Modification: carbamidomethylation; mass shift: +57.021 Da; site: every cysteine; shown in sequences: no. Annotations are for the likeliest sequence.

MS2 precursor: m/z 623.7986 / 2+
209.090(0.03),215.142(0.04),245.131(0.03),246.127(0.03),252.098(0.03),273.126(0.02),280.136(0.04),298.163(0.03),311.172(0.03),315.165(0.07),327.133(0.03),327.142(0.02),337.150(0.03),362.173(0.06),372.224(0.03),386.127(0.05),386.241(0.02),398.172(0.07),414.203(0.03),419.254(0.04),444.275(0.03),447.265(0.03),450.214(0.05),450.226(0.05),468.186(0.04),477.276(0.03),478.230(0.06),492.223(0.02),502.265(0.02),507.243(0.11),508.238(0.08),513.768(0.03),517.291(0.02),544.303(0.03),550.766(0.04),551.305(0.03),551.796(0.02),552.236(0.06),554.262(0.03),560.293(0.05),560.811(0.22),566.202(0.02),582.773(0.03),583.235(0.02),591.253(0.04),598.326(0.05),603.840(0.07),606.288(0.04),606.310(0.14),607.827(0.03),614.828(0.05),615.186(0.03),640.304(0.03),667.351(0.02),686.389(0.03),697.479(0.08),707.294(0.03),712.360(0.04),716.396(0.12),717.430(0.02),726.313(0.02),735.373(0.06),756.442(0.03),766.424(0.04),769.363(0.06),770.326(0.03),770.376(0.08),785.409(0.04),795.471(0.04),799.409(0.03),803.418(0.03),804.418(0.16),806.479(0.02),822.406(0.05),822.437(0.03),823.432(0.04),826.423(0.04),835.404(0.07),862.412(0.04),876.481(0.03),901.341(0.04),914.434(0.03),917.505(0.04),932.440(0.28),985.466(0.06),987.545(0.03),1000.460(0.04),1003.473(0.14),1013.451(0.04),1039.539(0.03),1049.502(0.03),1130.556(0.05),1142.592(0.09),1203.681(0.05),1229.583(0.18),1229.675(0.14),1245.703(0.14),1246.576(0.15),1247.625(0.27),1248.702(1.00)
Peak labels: 450.214 y4, 507.243 y5 +G, 606.310 y6 +V, 769.363 y7 +Y, 932.440 y8 +Y, 1003.473 y9 +A, 315.165 b3 +DKA, 478.230 b4 +Y, 1013.451 b9, 914.434 y8-H2O, 985.466 y9-H2O, 362.173 b6-NH3++
Candidate peptides:
#1 DKAYYVGTDSK - confident
Modifications: none; Chemical formula: C55H83N13O20; Mass error: -4.1 ppm; Explained intensity: 17%; Cleavages seen: 7 of 10; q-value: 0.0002; Protein match: D-galactose/methyl-galactoside binding periplasmic protein MglB (mglB, P0AEE5); Location: 126-136; Protein's organism: Escherichia coli; Neutral mass: 1245.583 Da; Stretches of unproven order: D1-K2, T8-D9, S10-K11

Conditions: Organisms in this study: Saccharomyces cerevisiae and Escherichia coli str. K-12 substr. W3110. Peptides were generated by digestion with trypsin. Instrument of acquisition: Bruker Daltonics timsTOF series.